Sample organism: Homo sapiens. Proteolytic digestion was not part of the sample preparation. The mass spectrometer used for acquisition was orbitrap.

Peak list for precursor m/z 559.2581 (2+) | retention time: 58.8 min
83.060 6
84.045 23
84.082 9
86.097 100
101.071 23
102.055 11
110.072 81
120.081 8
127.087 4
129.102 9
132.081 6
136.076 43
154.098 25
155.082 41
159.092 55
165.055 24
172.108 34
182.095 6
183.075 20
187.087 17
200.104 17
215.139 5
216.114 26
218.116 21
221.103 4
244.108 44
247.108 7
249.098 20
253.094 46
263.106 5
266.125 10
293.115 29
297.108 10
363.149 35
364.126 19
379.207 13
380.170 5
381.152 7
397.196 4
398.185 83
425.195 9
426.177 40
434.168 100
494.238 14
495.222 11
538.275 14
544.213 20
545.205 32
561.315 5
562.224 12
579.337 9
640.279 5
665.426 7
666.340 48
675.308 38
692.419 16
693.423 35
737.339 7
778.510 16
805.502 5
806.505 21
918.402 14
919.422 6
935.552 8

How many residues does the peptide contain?
Residues: 9.

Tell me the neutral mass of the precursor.
Neutral mass: 1116.502 Da; formula: (m/z − 1.00728) × 2.

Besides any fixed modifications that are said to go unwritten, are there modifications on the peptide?
No, none.

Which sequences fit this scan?
#1 QAGWLQHDY, 0.99

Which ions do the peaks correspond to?
ion	m/z
y2	297.108
y3	434.168
y4	562.224
y5	675.308
y7	918.402
y8^2	495.222
b2	200.104
y4-H2O	544.213
y4-NH3	545.205
b2-H2O	182.095
b2-NH3	183.075
b4-H2O	425.195
b4-NH3	426.177
b5-H2O	538.275
b6-H2O	666.340
b8-NH3	919.422
a1	101.071
a2	172.108
int. GW-CO	216.114
int. GW	244.108
int. HD	253.094
int. QH	266.125
int. LQH	379.207
int. QHD	381.152
int. LQHD	494.238
immonium Q-NH3	84.045
immonium L/I	86.097
immonium H	110.072
immonium Y	136.076
immonium W	159.092

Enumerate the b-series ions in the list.
b2.